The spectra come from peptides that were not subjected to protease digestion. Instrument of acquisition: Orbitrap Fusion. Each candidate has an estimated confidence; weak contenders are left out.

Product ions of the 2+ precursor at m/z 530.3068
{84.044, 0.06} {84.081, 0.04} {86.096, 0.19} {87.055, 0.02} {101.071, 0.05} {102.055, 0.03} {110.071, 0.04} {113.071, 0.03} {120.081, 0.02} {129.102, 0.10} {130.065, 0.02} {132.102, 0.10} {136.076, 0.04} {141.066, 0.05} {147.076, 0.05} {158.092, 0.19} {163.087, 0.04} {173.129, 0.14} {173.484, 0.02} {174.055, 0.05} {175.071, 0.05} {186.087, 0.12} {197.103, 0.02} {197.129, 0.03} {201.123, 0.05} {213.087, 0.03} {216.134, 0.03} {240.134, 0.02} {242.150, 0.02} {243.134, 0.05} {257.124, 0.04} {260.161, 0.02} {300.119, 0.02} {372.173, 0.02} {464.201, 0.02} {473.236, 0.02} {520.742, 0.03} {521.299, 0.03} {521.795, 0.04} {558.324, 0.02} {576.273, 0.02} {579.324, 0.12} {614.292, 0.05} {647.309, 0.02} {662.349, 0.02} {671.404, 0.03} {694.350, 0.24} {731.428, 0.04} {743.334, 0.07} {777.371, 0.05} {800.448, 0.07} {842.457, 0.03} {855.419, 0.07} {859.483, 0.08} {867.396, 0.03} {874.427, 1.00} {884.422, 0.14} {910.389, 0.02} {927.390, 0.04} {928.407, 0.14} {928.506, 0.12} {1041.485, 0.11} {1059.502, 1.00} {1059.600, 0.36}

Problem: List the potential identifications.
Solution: SLQKTIEQI - almost certain

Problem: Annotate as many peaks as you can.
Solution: y1+ at 132.10, y2+ at 260.16, y6+ at 731.43, y7+ at 859.48, b2+ at 201.12, b5+ at 558.32, b6+ at 671.40, b7+ at 800.45, b8+ at 928.51, y2-H2O+ at 242.15, y2-NH3+ at 243.13, y3-NH3+ at 372.17, y7-NH3+ at 842.46, a2+ at 173.13, precursor-H2O++ at 521.30, precursor-NH3++ at 521.80, precursor+ at 1059.60, immonium E-H2O at 84.04, immonium K-NH3 at 84.08, immonium L/I at 86.10, immonium Q at 101.07, immonium E at 102.06

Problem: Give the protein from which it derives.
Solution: Thyroid receptor-interacting protein 11 (TRIP11, Q15643), residues 967 to 975.

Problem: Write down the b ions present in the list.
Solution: b2, b5, b6, b7 and b8.

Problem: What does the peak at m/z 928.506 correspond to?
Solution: m/z 928.506, ion b8+, the first 8 residues (SLQKTIEQ), charge 1+.